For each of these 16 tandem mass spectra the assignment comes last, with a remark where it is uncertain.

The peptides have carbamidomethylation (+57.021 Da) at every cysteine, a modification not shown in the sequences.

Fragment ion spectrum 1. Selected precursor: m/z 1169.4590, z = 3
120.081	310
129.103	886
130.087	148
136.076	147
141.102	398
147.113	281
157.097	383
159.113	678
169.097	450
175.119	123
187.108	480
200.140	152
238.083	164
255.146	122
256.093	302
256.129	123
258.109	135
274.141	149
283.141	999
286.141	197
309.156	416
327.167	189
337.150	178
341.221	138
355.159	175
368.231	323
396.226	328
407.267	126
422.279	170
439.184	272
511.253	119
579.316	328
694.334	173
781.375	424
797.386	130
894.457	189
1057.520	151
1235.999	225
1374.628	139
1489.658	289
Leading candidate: SVSSTSGMLSPPEDEGEYDDLS(ph)DDDMEDFKK isolated at M+1, 40%; or SVSSTSGMLS(ph)PPEDEGEYDDLSDDDMEDFKK isolated at M+1, 15%
Observed mass: 3505.355 Da (M+1 peak)
Identified fragments (best match):
y1	147.113
y3	422.279
y6	797.386
b2	187.108
b3	274.141
y1-H2O	129.103
y1-NH3	130.087
y21-H3PO4^2	1235.999
b2-H2O	169.097
b3-H2O	256.129
a2	159.113
internal PPED	439.184
Imm-F	120.081
Imm-Y	136.076

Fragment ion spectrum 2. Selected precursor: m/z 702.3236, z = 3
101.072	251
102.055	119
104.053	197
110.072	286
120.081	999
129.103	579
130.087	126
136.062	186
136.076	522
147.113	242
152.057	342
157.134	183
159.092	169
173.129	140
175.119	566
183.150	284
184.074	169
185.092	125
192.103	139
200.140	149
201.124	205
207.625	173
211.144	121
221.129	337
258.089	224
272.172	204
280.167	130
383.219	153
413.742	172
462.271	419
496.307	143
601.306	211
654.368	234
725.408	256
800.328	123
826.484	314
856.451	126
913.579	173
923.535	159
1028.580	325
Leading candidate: TFQS(ph)PISSSSFMASALAHR, 60%; or TFQSPISSS(ph)SFMASALAHR, 5%; or TFQSPIS(ph)SSSFMASALAHR, 5%; or TFQSPISS(ph)SSFMASALAHR, 5%
Observed mass: 2103.949 Da
Identified fragments (best match):
y1	175.119
y3	383.219
y4	496.307
y6	654.368
y7	725.408
y8	856.451
a2	221.129
Imm-Q	101.072
Imm-M	104.053
Imm-H	110.072
Imm-F	120.081

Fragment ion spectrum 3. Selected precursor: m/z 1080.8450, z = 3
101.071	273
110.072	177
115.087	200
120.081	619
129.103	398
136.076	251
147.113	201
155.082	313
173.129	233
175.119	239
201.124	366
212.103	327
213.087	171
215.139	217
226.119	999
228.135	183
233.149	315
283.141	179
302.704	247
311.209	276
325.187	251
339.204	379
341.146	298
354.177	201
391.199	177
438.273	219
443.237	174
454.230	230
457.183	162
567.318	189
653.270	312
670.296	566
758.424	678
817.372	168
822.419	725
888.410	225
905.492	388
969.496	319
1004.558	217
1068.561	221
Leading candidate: AGT(ph)NMNVFAGPQALETVQYVVFPNM(ox)GFLK isolated at M+1, 50%; or AGT(ph)NMNVFAGPQALETVQ(deam)YVVFPNM(ox)GFLK, 20%; or AGT(ph)NMNVFAGPQ(deam)ALETVQYVVFPNM(ox)GFLK, 10%
Observed mass: 3239.513 Da (M+1 peak)
Identified fragments (best match):
y1	147.113
y7	822.419
y8	969.496
y9	1068.561
y1-H2O	129.103
y7-CH4SO	758.424
y8-CH4SO	905.492
y9-CH4SO	1004.558
b3-H3PO4	212.103
b5-H3PO4	457.183
b7-H3PO4	670.296
b8-H3PO4	817.372
b9-H3PO4	888.410
a2	101.071
internal AGP	226.119
internal GPQ	283.141
internal AGPQ	354.177
internal VQY	391.199
Imm-F	120.081
Imm-Y	136.076

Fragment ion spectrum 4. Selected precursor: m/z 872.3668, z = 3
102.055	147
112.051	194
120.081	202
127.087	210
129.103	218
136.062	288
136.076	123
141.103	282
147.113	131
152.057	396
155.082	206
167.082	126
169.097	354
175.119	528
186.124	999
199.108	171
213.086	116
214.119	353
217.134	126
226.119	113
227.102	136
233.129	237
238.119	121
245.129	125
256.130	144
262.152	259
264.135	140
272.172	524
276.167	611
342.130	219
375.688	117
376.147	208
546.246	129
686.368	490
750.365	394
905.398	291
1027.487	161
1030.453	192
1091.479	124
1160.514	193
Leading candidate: unidentified
Observed mass: 2614.079 Da

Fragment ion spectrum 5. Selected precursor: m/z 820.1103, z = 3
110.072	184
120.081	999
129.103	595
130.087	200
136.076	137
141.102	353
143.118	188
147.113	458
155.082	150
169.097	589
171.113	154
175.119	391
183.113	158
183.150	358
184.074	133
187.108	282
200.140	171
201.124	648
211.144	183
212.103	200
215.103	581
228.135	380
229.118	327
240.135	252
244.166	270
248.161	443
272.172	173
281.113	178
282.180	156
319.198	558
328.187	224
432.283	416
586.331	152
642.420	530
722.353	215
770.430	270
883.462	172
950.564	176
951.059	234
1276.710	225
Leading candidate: VDINPAALSRPSVNIST(ph)PILATK isolated at M+1, 45%; or VDINPAALSRPSVNIS(ph)TPILATK isolated at M+1, 35%; or VDINPAALSRPS(ph)VNISTPILATK isolated at M+1, 10%
Observed mass: 2457.309 Da (M+1 peak)
Identified fragments (best match):
y1	147.113
y2	248.161
y3	319.198
y4	432.283
y6	642.420
b2	215.103
b3	328.187
y1-H2O	129.103
y1-NH3	130.087
a2	187.108
internal PAA	240.135

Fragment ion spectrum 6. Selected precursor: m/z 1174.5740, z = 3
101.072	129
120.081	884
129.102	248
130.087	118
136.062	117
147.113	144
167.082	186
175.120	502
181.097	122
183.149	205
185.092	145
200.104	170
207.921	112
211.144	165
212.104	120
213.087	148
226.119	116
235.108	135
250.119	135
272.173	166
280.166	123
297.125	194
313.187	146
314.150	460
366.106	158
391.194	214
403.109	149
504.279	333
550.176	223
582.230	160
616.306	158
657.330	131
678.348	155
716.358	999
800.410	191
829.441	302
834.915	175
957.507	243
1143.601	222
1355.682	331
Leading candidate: TT(ph)PSFGAGVLASQQPLPTSPFPDSVQLPDITDR isolated at M+2, 45%; or TTPSFGAGVLASQQPLPTS(ph)PFPDSVQLPDITDR isolated at M+2, 25%; or T(ph)TPSFGAGVLASQQPLPTSPFPDSVQLPDITDR isolated at M+2, 10%
Observed mass: 3520.700 Da (M+2 peak)
Identified fragments (best match):
y1	175.120
y3	391.194
y4	504.279
y6	716.358
y7	829.441
y8	957.507
y10	1143.601
y12	1355.682
y12^2	678.348
y14^2	800.410
y15-H2O^2	834.915
b2-H3PO4	185.092
internal PL-CO	183.149
internal PL	211.144
internal PD	213.087
internal QP	226.119
internal SF	235.108
internal T(ph)PS	366.106
Imm-Q	101.072
Imm-F	120.081

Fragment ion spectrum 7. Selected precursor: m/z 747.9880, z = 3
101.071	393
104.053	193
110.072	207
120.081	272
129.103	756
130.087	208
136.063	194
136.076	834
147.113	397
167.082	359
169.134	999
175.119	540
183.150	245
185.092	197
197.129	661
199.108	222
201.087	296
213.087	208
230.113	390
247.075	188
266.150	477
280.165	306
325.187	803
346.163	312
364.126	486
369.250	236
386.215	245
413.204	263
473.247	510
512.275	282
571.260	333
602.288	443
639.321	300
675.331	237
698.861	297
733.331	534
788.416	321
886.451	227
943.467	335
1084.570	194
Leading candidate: MDPVQPVS(ph)PVS(ph)PLMESPNR isolated at M+2, 90%
Mods: phosphorylation on S8 and phosphorylation on S11
Intensity explained: 34%
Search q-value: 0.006
Observed mass: 2240.942 Da (M+2 peak)
Order not fixed by the main ion series: M1-D2, P3-Q5, P6-S11, P12-L13, P17-N18
Identified fragments:
y1	175.119
y3	386.215
y4	473.247
y5	602.288
y6	733.331
y8	943.467
b2	247.075
b5	571.260
internal PVQ	325.187
internal PVS(ph)	364.126
Imm-Q	101.071
Imm-M	104.053

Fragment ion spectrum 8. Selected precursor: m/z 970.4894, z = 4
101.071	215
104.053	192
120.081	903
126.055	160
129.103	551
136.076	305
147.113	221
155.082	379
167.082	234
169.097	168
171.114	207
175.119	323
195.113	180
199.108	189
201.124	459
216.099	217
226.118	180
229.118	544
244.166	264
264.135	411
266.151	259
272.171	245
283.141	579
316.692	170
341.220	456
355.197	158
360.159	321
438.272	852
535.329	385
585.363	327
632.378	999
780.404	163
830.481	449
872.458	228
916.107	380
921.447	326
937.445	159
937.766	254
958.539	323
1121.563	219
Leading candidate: NTPSVAPLTS(ph)PFPGQPGIASPPPAGPFQQGAPTPPPPPK isolated at M+2, 35%; or NTPS(ph)VAPLTSPFPGQPGIASPPPAGPFQQGAPTPPPPPK isolated at M+2, 15%
Observed mass: 3877.928 Da (M+2 peak)
Identified fragments (best match):
y1	147.113
y2	244.166
y3	341.220
y3^2	171.114
y4	438.272
y5	535.329
y6	632.378
y6^2	316.692
y8	830.481
y10	958.539
b2	216.099
y1-H2O	129.103
internal PG	155.082
internal AP	169.097
internal PP	195.113
internal TP	199.108
internal QP	226.118
internal PPA	266.151
internal PGQ	283.141
internal PSVA	355.197
Imm-Q	101.071
Imm-F	120.081

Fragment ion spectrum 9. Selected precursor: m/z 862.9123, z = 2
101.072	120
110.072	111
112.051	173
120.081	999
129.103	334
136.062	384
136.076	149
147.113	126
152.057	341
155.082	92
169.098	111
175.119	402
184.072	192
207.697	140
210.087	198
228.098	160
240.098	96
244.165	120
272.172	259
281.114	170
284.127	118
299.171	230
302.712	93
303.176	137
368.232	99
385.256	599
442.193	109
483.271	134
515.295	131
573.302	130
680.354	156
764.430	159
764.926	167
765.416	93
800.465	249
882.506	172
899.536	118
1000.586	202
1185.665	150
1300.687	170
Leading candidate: S(ph)TGVDGQTVNTTVPIR, 65%; or ST(ph)GVDGQTVNTTVPIR, 30%
Observed mass: 1723.810 Da
Identified fragments (best match):
y1	175.119
y3	385.256
y7	800.465
y8	899.536
y9	1000.586
y11	1185.665
y12	1300.687
y3-NH3	368.232
y8-NH3	882.506
b3-H3PO4	228.098
b5-H3PO4	442.193
Imm-Q	101.072

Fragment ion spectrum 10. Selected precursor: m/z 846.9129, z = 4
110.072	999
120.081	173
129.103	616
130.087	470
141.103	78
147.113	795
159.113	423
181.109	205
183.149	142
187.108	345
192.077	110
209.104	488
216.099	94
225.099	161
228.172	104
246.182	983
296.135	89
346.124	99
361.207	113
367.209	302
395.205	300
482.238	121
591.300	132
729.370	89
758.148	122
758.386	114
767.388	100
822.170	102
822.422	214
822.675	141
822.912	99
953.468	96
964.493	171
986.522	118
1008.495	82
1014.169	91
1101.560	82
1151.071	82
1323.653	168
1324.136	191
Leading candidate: SVAHSQT(ph)EAGSLIAERPRPESNPQAVTEDVK isolated at M+1, 30%; or SVAHSQTEAGS(ph)LIAERPRPESNPQAVTEDVK isolated at M+1, 25%; or SVAHSQTEAGSLIAERPRPES(ph)NPQAVTEDVK isolated at M+1, 25%; or SVAHSQTEAGS(ph)LIAERPRPESN(deam)PQAVTEDVK, 5%
Observed mass: 3383.622 Da (M+1 peak)
Identified fragments (best match):
y1	147.113
y2	246.182
y3	361.207
y3^2	181.109
y5	591.300
y9	986.522
b2	187.108
b4	395.205
b5	482.238
y1-H2O	129.103
y1-NH3	130.087
y2-H2O	228.172
a2	159.113
a4	367.209
p-H3PO4^4	822.170
internal AH	209.104
internal SQ	216.099
internal HS	225.099
internal AHS	296.135
internal TED	346.124
Imm-H	110.072
p-H3PO4^4 M+1	822.422
p-H3PO4^4 M+2	822.675

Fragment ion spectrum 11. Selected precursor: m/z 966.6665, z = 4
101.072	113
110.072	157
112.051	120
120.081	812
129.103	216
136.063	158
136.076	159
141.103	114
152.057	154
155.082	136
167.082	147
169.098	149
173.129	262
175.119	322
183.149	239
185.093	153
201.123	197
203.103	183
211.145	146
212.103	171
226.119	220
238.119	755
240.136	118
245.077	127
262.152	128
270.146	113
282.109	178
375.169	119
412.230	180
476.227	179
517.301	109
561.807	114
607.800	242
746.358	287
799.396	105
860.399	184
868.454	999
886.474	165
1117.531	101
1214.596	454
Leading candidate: S(ph)APPTAMSSPNVSPPHSYS(ph)PYNFAPSGLNPYSHSR isolated at M+2, 15%; or S(ph)APPTAMSSPNVS(ph)PPHSYSPYNFAPSGLNPYSHSR isolated at M+2, 10%; or S(ph)APPTAMSS(ph)PNVSPPHSYSPYNFAPSGLNPYSHSR isolated at M+2, 5%
Observed mass: 3862.637 Da (M+2 peak)
Identified fragments (best match):
y1	175.119
y2	262.152
y6	746.358
y7	860.399
y10	1117.531
y11	1214.596
y11^2	607.800
b3-H3PO4	238.119
internal AP-CO	141.103
internal SP-H2O	167.082
internal AP	169.098
internal SP	185.093
internal PN	212.103
internal PTA	270.146
internal PYN	375.169
Imm-H	110.072
Imm-F	120.081
Imm-Y	136.076

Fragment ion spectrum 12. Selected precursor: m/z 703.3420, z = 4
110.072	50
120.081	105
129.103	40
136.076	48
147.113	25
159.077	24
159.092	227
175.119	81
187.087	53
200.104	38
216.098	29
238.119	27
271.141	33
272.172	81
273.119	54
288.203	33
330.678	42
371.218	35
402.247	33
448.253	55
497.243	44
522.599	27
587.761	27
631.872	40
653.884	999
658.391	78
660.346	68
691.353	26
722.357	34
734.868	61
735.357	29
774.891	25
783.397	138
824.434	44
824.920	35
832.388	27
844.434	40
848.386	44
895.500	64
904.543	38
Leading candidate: DAGDHPAALADSAVLAAAQAPGT(ph)PISVSR isolated at M+1, 55%
Observed mass: 2809.339 Da (M+1 peak)
Identified fragments:
y1	175.119
y4	448.253
y6	658.391
y9^2	497.243
b9	848.386
y7-H3PO4^2	371.218
y9-H3PO4	895.500
b13-H2O^2	587.761
a2	159.077
a3	216.098
Imm-H	110.072

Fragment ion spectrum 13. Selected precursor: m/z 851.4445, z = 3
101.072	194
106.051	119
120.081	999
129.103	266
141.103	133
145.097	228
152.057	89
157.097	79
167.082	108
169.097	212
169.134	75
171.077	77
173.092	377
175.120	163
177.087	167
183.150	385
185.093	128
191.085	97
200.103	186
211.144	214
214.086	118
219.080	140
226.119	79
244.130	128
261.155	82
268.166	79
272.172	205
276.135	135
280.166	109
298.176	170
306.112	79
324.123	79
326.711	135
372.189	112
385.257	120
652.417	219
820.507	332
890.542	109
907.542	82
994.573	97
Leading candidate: IPPPLSTIAPSTSNT(ph)SSPAPAVIPR isolated at M+1, 25%; or IPPPLSTIAPSTS(ph)NTSSPAPAVIPR isolated at M+1, 25%; or IPPPLSTIAPS(ph)TSNTSSPAPAVIPR isolated at M+1, 20%; or IPPPLSTIAPST(ph)SNTSSPAPAVIPR isolated at M+1, 10%
Observed mass: 2551.312 Da (M+1 peak)
Identified fragments (best match):
y1	175.120
y2	272.172
y3	385.257
y6	652.417
y6^2	326.711
y8	820.507
y9	907.542
y10	994.573
b2	211.144
b9	890.542
a2	183.150
internal PAV	268.166
internal PLS-H2O	280.166
internal PLS	298.176

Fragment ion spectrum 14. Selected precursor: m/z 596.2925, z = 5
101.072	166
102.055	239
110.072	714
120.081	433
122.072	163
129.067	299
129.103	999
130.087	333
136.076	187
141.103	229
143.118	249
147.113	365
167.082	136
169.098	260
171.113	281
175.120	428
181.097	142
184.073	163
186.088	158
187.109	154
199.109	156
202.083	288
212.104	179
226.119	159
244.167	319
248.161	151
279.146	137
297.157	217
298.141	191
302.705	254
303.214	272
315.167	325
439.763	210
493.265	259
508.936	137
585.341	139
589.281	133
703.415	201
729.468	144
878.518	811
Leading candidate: not identified
Observed mass: 2976.426 Da

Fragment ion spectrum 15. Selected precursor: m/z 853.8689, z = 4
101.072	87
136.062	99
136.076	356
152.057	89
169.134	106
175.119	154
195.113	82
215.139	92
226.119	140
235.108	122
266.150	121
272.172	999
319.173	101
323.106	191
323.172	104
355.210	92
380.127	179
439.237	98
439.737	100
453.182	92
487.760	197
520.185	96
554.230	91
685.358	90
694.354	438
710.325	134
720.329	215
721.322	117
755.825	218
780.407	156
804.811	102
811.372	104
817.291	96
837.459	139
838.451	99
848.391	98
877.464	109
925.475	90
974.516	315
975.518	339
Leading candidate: YAT(ph)PPAPQPSTSRPPSGLDGQNPS(ph)QSAENGSR isolated at M+1, 10%; or YAT(ph)PPAPQPSTSRPPS(ph)GLDGQNPSQSAENGSR isolated at M+1, 10%; or YAT(ph)PPAPQPS(ph)TSRPPSGLDGQNPSQSAENGSR isolated at M+1, 10%; or YAT(ph)PPAPQPSTS(ph)RPPSGLDGQNPSQSAENGSR isolated at M+1, 5%
Observed mass: 3411.446 Da (M+1 peak)
Identified fragments (best match):
y1	175.119
y3	319.173
y7	720.329
y8	848.391
b2	235.108
Imm-Q	101.072
Imm-Y	136.076

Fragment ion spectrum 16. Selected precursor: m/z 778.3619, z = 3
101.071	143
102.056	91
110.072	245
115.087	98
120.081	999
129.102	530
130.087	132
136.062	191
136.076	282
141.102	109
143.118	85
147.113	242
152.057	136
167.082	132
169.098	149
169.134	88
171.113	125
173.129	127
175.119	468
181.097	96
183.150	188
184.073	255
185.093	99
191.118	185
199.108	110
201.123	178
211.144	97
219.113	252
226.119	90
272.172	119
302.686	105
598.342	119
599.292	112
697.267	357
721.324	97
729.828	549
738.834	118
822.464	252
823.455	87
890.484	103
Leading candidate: RTS(ph)ASNPM(ox)SSVDLSTIEEALK isolated at M+1, 25%; or RTSAS(ph)NPM(ox)SSVDLSTIEEALK isolated at M+1, 20%; or RT(ph)SASNPM(ox)SSVDLSTIEEALK isolated at M+1, 15%
Observed mass: 2332.064 Da (M+1 peak)
Identified fragments (best match):
y1	147.113
y8	890.484
b6	697.267
y1-H2O	129.102
y1-NH3	130.087
b6-H3PO4	599.292
Imm-E	102.056

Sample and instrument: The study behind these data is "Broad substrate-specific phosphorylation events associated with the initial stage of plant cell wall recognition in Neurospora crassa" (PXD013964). Source organism: Neurospora crassa. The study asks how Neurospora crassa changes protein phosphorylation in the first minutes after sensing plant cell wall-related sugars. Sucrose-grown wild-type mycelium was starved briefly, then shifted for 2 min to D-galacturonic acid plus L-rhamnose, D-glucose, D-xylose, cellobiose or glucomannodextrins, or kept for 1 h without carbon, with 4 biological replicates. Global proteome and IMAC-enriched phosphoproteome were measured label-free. Digested with trypsin. MS instrument: Q Exactive.